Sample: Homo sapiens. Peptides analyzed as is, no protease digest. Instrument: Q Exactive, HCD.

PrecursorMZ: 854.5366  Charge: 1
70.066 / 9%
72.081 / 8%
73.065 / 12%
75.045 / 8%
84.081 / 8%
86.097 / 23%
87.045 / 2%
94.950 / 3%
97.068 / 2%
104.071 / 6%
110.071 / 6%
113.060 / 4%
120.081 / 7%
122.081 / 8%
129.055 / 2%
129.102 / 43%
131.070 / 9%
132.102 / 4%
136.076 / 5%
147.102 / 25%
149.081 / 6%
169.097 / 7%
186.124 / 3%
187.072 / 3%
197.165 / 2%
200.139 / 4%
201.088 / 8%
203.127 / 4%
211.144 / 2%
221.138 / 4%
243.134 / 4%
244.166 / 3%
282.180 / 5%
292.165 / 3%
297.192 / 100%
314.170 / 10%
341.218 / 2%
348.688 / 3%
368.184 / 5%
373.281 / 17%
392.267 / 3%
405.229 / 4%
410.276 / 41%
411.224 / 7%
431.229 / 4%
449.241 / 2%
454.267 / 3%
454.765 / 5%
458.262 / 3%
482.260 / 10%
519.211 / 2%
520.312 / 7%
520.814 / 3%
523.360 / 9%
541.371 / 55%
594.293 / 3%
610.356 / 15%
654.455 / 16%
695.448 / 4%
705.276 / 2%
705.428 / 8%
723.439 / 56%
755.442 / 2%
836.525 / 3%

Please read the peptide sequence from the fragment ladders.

The precursor's neutral mass is 853.529 Da, given m/z 854.5366 and charge 1+.

The y series is read from the C-terminus and starts from water plus a proton (19.018):
y1 132.102: +113.084 = L/I
y3 373.281: +241.179 = possibly K + L/I (order not shown)
y5 541.371: +168.090 = possibly A + P (order not shown)
y6 654.455: +113.084 = L/I
What remains between the final y ion and the whole peptide (MH+)? 200.08 = possibly A + E, or C + P (order not shown)

b series | from N-terminus | start H+ (1.007):
b2 201.088: +200.081 = possibly A + E, or C + P (order not shown)
b3 314.170: +113.082 = L/I
b4 411.224: +97.054 = P
b5 482.260: +71.036 = A
b6 610.356: +128.096 = K
b7 723.439: +113.083 = L/I
Taking water and the last b ion from MH+ leaves 113.09 = L/I

Sequence with mass gaps: [200.081 Da]LPAKLL. Mass does not tell L from I, so L stands for either.

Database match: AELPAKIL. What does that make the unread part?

200.081: AE, 200.080 by calculation
The whole peptide comes to 853.527 Da, against 853.529 measured.

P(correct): 99%
Matched peaks: {"70.07": "P immonium", "84.08": "K-NH3 immonium", "86.10": "L/I immonium", "132.10": "y1", "201.09": "b2", "282.18": "LPA internal", "297.19": "PAK internal", "314.17": "b3", "373.28": "y3", "410.28": "LPAK internal", "411.22": "b4", "454.27": "a5", "482.26": "b5", "541.37": "y5", "610.36": "b6", "654.46": "y6", "695.45": "a7", "705.43": "b7-H2O", "723.44": "b7", "836.53": "parent-H2O"}